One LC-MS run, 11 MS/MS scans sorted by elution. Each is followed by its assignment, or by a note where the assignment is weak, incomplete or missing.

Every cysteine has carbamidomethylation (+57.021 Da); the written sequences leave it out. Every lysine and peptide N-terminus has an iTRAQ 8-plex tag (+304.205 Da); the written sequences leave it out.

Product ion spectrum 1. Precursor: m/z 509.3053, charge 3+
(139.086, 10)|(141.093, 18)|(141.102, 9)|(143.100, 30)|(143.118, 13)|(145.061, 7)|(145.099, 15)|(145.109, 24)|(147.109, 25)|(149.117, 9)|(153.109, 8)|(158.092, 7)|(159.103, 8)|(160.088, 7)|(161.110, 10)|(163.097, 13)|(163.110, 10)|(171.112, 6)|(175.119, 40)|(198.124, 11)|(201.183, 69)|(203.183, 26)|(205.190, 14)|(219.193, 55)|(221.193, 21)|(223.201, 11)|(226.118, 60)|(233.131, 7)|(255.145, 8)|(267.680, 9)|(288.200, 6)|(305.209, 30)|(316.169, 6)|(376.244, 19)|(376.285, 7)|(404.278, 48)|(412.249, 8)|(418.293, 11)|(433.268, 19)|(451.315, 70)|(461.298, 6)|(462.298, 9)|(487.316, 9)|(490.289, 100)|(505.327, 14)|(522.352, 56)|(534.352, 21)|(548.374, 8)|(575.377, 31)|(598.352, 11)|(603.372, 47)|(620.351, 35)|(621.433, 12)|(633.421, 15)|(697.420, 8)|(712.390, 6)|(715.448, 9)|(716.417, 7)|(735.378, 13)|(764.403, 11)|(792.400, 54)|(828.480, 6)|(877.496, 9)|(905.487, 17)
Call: AGGIPQVM(+15.99)K selected as M+1
Chance of being right: 0.99
Theoretical neutral mass: 1523.8955 Da
Backbone bonds with an ion: 7 of 8
Organism: Microcystis aeruginosa
Fragment ions:
* 451.315 = y1
* 598.352 = y2
* 697.420 = y3
* 376.244 = b1
* 433.268 = b2
* 490.289 = b3
* 603.372 = b4
* 828.480 = b6
* 534.352 = y2-CH4SO
* 633.421 = y3-CH4SO
* 462.298 = a3
* 575.377 = a4
* 305.209 = whole tag

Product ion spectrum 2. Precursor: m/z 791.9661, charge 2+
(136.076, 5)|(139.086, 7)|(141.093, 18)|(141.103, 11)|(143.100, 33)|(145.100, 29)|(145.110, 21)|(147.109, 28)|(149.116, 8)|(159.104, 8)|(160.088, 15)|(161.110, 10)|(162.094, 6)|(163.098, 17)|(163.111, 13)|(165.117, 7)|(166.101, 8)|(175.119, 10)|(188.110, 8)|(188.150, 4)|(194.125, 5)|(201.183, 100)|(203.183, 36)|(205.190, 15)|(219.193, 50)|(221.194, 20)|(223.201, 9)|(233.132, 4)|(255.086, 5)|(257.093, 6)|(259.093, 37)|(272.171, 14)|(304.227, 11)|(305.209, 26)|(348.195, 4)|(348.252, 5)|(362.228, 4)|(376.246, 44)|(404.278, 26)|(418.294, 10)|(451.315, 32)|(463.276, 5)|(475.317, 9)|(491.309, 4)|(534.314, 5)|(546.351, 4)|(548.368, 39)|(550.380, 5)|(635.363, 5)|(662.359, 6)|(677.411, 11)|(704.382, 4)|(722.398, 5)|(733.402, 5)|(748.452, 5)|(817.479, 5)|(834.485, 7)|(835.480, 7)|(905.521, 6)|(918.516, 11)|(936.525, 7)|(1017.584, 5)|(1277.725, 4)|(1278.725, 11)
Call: VSLTEAPEK selected as M+1
Chance of being right: 0.65
Fragment ions:
* 451.315 = y1
* 677.411 = y3
* 748.452 = y4
* 404.278 = b1
* 491.309 = b2
* 834.485 = b5
* 905.521 = b6
* 305.209 = whole tag

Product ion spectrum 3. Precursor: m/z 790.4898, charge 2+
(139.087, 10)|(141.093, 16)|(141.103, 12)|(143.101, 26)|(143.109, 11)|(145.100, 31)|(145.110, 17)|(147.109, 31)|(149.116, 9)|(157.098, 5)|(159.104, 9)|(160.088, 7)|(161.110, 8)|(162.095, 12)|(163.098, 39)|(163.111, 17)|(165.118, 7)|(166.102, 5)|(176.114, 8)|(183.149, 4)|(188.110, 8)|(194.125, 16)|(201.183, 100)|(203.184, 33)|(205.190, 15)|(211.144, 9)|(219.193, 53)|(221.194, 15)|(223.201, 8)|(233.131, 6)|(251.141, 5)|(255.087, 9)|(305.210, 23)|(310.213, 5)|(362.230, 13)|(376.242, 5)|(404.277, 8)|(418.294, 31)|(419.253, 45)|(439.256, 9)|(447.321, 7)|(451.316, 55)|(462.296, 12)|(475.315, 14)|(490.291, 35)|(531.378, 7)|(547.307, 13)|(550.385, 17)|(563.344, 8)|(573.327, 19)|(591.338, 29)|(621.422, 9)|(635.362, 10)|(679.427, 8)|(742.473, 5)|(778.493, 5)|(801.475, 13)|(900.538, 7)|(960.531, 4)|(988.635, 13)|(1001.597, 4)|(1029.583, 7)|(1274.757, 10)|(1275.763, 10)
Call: NATPLVEVK selected as M+1
Chance of being right: 0.99
Theoretical neutral mass: 1577.9602 Da
Backbone bonds with an ion: 7 of 8
Organism: Microcystis aeruginosa
Fragment ions:
* 451.316 = y1
* 550.385 = y2
* 679.427 = y3
* 778.493 = y4
* 988.635 = y6
* 419.253 = b1
* 490.291 = b2
* 591.338 = b3
* 801.475 = b5
* 900.538 = b6
* 1029.583 = b7
* 573.327 = b3-H2O
* 462.296 = a2
* 563.344 = a3
* 310.213 = int(PLV)
* 439.256 = int(PLVE)
* 305.210 = whole tag

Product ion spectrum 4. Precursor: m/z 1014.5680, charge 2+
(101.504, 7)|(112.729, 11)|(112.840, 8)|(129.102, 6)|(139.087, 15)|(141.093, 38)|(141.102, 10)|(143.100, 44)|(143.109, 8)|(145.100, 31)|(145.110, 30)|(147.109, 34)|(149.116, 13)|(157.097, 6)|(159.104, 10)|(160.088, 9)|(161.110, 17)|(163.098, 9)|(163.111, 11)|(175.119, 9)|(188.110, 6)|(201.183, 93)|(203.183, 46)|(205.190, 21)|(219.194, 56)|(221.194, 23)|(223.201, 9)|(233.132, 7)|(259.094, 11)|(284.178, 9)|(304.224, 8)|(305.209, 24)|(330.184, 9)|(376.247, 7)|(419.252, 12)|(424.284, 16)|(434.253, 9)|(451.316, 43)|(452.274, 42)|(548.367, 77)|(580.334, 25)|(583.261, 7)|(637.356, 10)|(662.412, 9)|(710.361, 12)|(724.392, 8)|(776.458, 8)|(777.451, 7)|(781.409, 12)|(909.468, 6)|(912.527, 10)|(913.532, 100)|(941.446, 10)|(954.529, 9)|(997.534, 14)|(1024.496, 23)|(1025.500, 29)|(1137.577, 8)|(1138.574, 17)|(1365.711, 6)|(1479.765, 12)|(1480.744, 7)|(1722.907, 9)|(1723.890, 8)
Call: FQGSGQDLLNNPK selected as M+2
Chance of being right: 0.99
Theoretical neutral mass: 2025.1105 Da
Backbone bonds with an ion: 12 of 12
Organism: Microcystis aeruginosa
Fragment ions:
* 451.316 = y1
* 548.367 = y2
* 662.412 = y3
* 776.458 = y4
* 452.274 = b1
* 580.334 = b2
* 637.356 = b3
* 724.392 = b4
* 781.409 = b5
* 909.468 = b6
* 1024.496 = b7
* 1137.577 = b8
* 424.284 = a1
* 305.209 = whole tag
* 1025.500 = b7 iso1
* 1138.574 = b8 iso1

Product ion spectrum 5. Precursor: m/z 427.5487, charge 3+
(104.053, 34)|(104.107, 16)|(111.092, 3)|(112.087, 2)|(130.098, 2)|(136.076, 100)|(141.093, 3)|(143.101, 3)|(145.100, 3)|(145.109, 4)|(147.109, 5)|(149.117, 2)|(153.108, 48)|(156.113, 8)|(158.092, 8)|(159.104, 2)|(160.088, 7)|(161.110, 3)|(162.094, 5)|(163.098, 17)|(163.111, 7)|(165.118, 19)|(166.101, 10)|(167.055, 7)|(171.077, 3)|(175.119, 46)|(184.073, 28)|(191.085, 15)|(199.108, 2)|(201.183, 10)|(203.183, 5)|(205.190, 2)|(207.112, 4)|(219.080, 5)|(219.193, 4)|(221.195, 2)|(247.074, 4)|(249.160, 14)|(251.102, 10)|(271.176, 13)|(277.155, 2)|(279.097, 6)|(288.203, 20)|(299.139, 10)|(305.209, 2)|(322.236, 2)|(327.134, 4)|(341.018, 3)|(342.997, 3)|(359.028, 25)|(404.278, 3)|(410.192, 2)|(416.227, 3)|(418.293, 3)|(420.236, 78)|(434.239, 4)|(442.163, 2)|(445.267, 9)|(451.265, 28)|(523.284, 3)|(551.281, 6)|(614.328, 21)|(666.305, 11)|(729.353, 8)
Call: DMDYYLR selected as M+1
Chance of being right: 0.99
Theoretical neutral mass: 1278.6221 Da
Backbone bonds with an ion: 6 of 6
Fragment ions:
* 175.119 = y1
* 288.203 = y2
* 451.265 = y3
* 614.328 = y4
* 729.353 = y5
* 420.236 = b1
* 551.281 = b2
* 666.305 = b3
* 158.092 = y1-NH3
* 271.176 = y2-NH3
* 434.239 = y3-NH3
* 523.284 = a2
* 219.080 = int(MD-CO)
* 247.074 = int(MD)
* 249.160 = int(YL-CO)
* 251.102 = int(DY-CO)
* 277.155 = int(YL)
* 279.097 = int(DY)
* 299.139 = int(YY-CO)
* 327.134 = int(YY)
* 442.163 = int(DYY)
* 104.053 = immonium M
* 112.087 = immonium R-NH3
* 136.076 = immonium Y

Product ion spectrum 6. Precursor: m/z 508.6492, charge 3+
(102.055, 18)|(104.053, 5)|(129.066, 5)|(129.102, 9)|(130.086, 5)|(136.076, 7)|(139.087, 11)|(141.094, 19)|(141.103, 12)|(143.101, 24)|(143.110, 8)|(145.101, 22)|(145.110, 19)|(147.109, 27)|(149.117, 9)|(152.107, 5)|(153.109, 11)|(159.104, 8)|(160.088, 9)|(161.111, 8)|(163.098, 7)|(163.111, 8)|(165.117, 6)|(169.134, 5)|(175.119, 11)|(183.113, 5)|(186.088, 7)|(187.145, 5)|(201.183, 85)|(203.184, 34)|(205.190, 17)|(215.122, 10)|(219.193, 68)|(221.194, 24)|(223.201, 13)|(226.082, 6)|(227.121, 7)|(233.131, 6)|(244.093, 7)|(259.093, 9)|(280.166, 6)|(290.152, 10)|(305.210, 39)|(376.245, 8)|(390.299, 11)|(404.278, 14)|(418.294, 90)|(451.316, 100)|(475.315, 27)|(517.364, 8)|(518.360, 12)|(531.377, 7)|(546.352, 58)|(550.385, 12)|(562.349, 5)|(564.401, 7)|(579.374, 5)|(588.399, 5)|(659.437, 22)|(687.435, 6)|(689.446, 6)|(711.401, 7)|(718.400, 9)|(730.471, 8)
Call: LGAIANEVK selected as M+1
Chance of being right: 0.90
Other contenders: LGAIAN(+0.98)EVK, 0.10
Deamidation and a 13C precursor both add about 1 Da.
Theoretical neutral mass: 1521.9340 Da
Backbone bonds with an ion: 7 of 8
Organism: Microcystis aeruginosa
Fragment ions, assuming the first:
* 451.316 = y1
* 550.385 = y2
* 418.294 = b1
* 475.315 = b2
* 546.352 = b3
* 659.437 = b4
* 730.471 = b5
* 390.299 = a1
* 518.360 = a3
* 102.055 = immonium E
* 305.210 = whole tag

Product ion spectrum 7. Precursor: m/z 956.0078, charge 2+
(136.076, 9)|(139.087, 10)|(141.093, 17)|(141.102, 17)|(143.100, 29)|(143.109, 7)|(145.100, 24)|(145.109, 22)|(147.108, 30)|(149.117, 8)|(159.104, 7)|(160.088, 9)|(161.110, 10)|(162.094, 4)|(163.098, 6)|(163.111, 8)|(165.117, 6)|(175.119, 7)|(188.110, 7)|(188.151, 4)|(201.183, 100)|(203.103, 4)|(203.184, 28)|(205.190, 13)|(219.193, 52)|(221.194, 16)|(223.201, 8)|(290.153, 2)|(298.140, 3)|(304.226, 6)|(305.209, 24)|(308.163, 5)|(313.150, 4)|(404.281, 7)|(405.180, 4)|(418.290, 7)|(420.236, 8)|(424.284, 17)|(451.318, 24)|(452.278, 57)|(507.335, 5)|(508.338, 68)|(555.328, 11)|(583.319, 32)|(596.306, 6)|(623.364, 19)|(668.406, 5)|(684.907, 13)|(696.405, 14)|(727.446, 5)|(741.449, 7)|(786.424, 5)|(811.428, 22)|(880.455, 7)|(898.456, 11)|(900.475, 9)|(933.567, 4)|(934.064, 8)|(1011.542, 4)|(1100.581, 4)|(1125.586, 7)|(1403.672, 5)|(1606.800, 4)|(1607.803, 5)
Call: FMIDSINYN(+0.98)GK
Chance of being right: 0.99
Theoretical neutral mass: 1910.0069 Da
Backbone bonds with an ion: 10 of 10
Organism: Microcystis aeruginosa
Fragment ions:
* 451.318 = y1
* 508.338 = y2
* 623.364 = y3
* 786.424 = y4
* 900.475 = y5
* 1100.581 = y7
* 452.278 = b1
* 583.319 = b2
* 696.405 = b3
* 811.428 = b4
* 898.456 = b5
* 1011.542 = b6
* 1125.586 = b7
* 1403.672 = b9
* 880.455 = b5-H2O
* 424.284 = a1
* 555.328 = a2
* 668.406 = a3
* 136.076 = immonium Y
* 305.209 = whole tag

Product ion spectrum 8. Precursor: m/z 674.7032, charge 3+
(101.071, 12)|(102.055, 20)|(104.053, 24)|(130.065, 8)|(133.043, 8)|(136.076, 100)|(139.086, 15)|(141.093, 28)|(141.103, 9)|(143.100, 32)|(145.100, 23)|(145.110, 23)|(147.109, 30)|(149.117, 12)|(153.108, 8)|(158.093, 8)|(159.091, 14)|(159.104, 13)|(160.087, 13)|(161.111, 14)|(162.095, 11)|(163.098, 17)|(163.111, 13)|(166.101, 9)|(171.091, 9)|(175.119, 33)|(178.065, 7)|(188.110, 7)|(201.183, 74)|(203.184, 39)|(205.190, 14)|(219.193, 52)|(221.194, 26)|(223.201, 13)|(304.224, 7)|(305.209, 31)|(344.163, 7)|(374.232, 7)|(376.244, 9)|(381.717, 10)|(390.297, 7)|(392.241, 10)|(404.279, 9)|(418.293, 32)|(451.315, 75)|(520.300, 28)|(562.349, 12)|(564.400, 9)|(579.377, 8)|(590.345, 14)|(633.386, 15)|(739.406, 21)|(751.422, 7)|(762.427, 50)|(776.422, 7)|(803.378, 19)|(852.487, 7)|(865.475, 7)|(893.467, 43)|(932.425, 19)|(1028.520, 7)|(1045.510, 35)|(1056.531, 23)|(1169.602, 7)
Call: SQIEMYLICQK selected as M+1
Chance of being right: 0.99
Theoretical neutral mass: 2020.0947 Da
Backbone bonds with an ion: 10 of 10
Organism: Microcystis aeruginosa
Fragment ions:
* 451.315 = y1
* 579.377 = y2
* 739.406 = y3
* 852.487 = y4
* 392.241 = b1
* 520.300 = b2
* 633.386 = b3
* 762.427 = b4
* 893.467 = b5
* 1056.531 = b6
* 1169.602 = b7
* 562.349 = y2-NH3
* 865.475 = a5
* 101.071 = immonium Q
* 102.055 = immonium E
* 104.053 = immonium M
* 133.043 = immonium C(cam)
* 136.076 = immonium Y
* 305.209 = whole tag

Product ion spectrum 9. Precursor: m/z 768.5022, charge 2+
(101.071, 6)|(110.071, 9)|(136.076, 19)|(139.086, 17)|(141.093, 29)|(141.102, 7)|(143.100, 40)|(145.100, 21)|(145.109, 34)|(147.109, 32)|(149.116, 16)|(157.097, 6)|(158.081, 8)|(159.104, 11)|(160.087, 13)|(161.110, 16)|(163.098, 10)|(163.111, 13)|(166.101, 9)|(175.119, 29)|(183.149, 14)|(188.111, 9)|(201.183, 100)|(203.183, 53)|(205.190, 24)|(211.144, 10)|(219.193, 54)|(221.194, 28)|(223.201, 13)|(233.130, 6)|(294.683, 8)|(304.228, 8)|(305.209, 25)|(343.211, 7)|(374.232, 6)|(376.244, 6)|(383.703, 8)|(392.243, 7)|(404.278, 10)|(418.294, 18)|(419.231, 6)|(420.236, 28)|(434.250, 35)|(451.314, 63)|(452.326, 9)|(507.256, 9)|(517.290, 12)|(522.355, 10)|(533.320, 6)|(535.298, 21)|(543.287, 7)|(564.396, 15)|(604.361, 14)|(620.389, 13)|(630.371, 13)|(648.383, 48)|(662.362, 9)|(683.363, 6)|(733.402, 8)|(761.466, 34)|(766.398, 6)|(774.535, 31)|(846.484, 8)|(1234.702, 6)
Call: ETLIPILK selected as M+1
Chance of being right: 0.99
Theoretical neutral mass: 1533.9955 Da
Backbone bonds with an ion: 6 of 7
Organism: Microcystis aeruginosa
Fragment ions:
* 451.314 = y1
* 564.396 = y2
* 774.535 = y4
* 434.250 = b1
* 535.298 = b2
* 648.383 = b3
* 761.466 = b4
* 517.290 = b2-H2O
* 630.371 = b3-H2O
* 620.389 = a3
* 305.209 = whole tag

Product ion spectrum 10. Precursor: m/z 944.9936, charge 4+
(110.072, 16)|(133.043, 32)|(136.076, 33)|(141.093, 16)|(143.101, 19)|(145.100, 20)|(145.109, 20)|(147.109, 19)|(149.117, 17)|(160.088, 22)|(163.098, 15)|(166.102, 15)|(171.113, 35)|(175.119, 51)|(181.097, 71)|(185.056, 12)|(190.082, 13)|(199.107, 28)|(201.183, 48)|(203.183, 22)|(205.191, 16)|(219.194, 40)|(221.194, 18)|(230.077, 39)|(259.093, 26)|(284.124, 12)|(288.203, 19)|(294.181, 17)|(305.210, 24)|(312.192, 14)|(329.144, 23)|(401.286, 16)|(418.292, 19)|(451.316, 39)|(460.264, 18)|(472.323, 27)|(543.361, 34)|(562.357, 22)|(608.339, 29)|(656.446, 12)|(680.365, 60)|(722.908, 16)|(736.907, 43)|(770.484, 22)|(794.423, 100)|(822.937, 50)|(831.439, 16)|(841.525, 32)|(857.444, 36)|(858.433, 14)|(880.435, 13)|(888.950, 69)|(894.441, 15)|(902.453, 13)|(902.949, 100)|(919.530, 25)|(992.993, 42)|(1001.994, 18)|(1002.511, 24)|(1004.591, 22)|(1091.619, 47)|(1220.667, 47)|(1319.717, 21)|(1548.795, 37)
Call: TRPPYPAQSGLDGCPTLIN(+0.98)NVESYANIAAIIR
Chance of being right: 0.45
Other contenders: TRPPYPAQSGLDGCPTLINN(+0.98)VESYANIAAIIR, 0.40; TRPPYPAQSGLDGCPTLINNVESYANIAAIIR selected as M+1, 0.05
Deamidation and a 13C precursor both add about 1 Da.
Organism: Microcystis aeruginosa
Fragment ions, assuming the first:
* 175.119 = y1
* 288.203 = y2
* 401.286 = y3
* 472.323 = y4
* 543.361 = y5
* 656.446 = y6
* 770.484 = y7
* 841.525 = y8
* 1004.591 = y9
* 1091.619 = y10
* 1220.667 = y11
* 1319.717 = y12
* 1548.795 = y14
* 831.439 = y15++
* 562.357 = b2
* 919.530 = b5
* 460.264 = b5++
* 608.339 = b8++
* 680.365 = b10++
* 736.907 = b11++
* 794.423 = b12++
* 822.937 = b13++
* 902.949 = b14++
* 1001.994 = b16++
* 894.441 = b14-NH3++
* 992.993 = b16-H2O++
* 171.113 = int(GL)
* 181.097 = int(PT-H2O)
* 199.107 = int(PT)
* 230.077 = int(N(+0.98)N)
* 294.181 = int(PTL-H2O)
* 312.192 = int(PTL)
* 329.144 = int(N(+0.98)NV)
* 133.043 = immonium C(cam)
* 136.076 = immonium Y
* 305.210 = whole tag

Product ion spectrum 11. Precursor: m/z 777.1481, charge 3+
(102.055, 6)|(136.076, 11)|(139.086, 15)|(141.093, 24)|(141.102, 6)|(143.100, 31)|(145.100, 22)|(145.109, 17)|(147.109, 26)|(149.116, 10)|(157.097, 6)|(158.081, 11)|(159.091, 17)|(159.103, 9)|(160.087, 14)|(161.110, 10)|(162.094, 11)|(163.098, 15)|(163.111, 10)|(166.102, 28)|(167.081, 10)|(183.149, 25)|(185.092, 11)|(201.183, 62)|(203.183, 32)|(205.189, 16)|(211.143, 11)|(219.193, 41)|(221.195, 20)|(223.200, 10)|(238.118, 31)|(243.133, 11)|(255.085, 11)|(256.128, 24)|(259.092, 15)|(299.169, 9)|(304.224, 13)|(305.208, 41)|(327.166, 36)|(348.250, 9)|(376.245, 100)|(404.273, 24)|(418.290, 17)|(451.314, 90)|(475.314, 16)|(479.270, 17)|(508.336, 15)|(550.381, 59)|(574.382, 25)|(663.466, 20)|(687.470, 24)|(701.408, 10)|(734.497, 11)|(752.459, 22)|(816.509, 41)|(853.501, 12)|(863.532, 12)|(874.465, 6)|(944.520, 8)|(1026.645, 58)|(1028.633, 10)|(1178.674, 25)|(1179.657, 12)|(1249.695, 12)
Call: VAVLEPIPSAALEAIVK selected as M+1
Chance of being right: 0.99
Theoretical neutral mass: 2327.4289 Da
Backbone bonds with an ion: 11 of 16
Organism: Microcystis aeruginosa
Fragment ions:
* 451.314 = y1
* 550.381 = y2
* 663.466 = y3
* 734.497 = y4
* 863.532 = y5
* 404.273 = b1
* 475.314 = b2
* 574.382 = b3
* 687.470 = b4
* 816.509 = b5
* 1026.645 = b7
* 238.118 = int(PSA-H2O)
* 256.128 = int(PSA)
* 327.166 = int(PSAA)
* 102.055 = immonium E
* 305.208 = whole tag

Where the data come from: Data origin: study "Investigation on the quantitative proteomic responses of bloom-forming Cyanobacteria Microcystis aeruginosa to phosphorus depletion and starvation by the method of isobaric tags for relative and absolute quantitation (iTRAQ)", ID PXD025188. Origin (species): Microcystis aeruginosa. The study asks how phosphorus limitation changes the proteome of the bloom-forming cyanobacterium Microcystis aeruginosa FACHB-905 and its microcystin production. Cultures were grown for 7 days at 5.4, 0.054 or 0 mg/L phosphorus, and biological replicates were combined in one 8-plex iTRAQ experiment. The runs are the 15 SCX fractions of that single labelled mixture. Sample conditions: strain: FACHB-905; material: cells; medium: BG-11 with varied phosphorus; time: 7 days; mixed conditions: phosphorus 5.4 mg/L (2 replicates), 0.054 mg/L (3 replicates), 0 mg/L (3 replicates); fraction: SCX fraction 6. The digesting enzyme was trypsin. Spectra were acquired by HCD fragmentation; the instrument was Q Exactive HF.